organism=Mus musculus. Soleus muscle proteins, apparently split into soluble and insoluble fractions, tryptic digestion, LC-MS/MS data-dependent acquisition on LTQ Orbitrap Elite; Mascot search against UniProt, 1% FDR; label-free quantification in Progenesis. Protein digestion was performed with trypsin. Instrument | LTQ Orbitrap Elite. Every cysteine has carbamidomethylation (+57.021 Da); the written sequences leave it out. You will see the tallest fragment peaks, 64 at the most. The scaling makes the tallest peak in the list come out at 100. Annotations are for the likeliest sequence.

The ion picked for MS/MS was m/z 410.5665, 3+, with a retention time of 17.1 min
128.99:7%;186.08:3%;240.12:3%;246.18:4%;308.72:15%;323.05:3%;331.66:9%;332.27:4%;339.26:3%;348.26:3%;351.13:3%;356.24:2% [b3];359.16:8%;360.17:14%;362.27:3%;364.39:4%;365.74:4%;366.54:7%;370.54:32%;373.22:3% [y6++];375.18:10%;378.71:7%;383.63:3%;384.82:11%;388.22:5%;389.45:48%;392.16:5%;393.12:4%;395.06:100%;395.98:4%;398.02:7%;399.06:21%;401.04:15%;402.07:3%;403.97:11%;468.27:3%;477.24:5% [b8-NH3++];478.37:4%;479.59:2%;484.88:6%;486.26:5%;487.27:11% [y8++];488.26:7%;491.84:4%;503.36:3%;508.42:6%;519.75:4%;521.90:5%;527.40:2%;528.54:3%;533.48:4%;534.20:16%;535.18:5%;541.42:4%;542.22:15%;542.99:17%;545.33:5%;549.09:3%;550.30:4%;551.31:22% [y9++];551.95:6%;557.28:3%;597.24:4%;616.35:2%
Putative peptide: KQVEEAERLK
Probability correct: 0.90
Calculated mass: 1228.6776 Da
Explained intensity: 8%
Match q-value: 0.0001
Organism: Mus musculus
Observed mass: 1228.678 Da
Order not shown by the fragments: E5-K10